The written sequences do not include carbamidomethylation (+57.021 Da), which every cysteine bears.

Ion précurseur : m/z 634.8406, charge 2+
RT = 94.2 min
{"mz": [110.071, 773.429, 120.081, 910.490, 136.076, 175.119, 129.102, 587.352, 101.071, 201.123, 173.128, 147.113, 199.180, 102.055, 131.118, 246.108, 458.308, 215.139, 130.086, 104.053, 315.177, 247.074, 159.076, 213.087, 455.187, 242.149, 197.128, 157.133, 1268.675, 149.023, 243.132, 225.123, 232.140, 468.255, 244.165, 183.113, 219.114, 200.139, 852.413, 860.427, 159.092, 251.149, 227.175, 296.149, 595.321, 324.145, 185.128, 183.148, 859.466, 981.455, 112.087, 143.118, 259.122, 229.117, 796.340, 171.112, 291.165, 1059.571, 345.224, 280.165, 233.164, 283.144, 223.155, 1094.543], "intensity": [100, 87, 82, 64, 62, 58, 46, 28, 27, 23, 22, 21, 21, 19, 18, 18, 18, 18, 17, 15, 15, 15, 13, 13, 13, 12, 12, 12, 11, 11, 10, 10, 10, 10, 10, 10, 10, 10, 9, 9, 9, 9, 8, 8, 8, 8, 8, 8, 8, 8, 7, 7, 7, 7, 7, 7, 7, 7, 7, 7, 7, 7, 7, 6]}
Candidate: TGSLHWELLGR - 99%
Modifications: none | Elemental formula: C57H89N17O16 | Share of listed intensity explained: 38% | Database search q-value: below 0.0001 | From protein: omega-amidase (A0A5K4F420) | Taxon: Schistosoma mansoni | Precursor neutral mass: 1267.667 Da | Order taken from the database: T1-G2
Assignments: 102.055 (imm. E), 110.071 (imm. H), 112.087 (imm. R-NH3), 159.076 (b2+), 159.092 (imm. W), 175.119 (y1+), 232.140 (y2+), 246.108 (b3+), 345.224 (y3+), 458.308 (y4+), 587.352 (y5+), 773.429 (y6+), 910.490 (y7+), 1268.675 (precursor+)

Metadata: The sample material stems from Schistosoma mansoni. Sample conditions: material: male posterior third (back end); time: adult, 45 days after mouse infection; sex: male. Cleavage enzyme: trypsin.